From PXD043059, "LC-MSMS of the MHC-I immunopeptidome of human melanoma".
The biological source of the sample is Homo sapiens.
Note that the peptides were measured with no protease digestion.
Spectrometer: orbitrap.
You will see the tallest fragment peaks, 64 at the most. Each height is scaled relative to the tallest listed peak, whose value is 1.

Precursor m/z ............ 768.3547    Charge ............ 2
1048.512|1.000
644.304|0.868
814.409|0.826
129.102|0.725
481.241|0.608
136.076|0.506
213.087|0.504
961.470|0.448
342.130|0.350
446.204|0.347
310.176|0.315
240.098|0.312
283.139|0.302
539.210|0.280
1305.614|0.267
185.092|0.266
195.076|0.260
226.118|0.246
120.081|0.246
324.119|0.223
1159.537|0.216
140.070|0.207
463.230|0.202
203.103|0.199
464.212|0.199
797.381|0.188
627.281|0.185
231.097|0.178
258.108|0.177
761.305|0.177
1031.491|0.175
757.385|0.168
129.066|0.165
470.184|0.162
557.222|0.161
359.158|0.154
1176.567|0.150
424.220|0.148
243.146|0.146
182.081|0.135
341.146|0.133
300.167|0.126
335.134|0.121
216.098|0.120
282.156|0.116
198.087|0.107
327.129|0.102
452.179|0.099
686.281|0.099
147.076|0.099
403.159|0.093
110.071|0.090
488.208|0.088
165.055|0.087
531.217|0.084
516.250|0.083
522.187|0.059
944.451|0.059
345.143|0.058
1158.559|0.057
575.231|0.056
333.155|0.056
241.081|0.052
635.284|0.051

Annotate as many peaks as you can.
mz,ion
120.081,immonium F
136.076,immonium Y
182.081,y1
198.087,int(QS-H2O)
203.103,a2
213.087,b2-H2O
216.098,int(QS)
231.097,b2
240.098,int(EQ-H2O)
243.146,int(NK)
258.108,int(EQ)
300.167,int(GNK)
310.176,y2
327.129,int(EQS-H2O)
335.134,int(YGN)
341.146,int(TEQ-H2O)
342.130,b3-H2O
345.143,int(EQS)
359.158,int(TEQ)
424.220,y3
463.230,y4-H2O
464.212,y4-NH3
470.184,b4-H2O
481.241,y4
516.250,y9-NH3²⁺
557.222,b5-H2O
575.231,b5
627.281,y5-NH3
644.304,y5
757.385,y6
761.305,b7-H2O
797.381,y7-NH3
814.409,y7
944.451,y8-NH3
961.470,y8
1031.491,y9-NH3
1048.512,y9
1158.559,y10-H2O
1159.537,y10-NH3
1176.567,y10
1305.614,y11

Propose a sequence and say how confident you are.
ETEQSFGLYGNKY, high, 99%

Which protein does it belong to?
DNA polymerase zeta catalytic subunit (REV3L, O60673), residues 905 to 917.

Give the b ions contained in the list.
b2 and b5.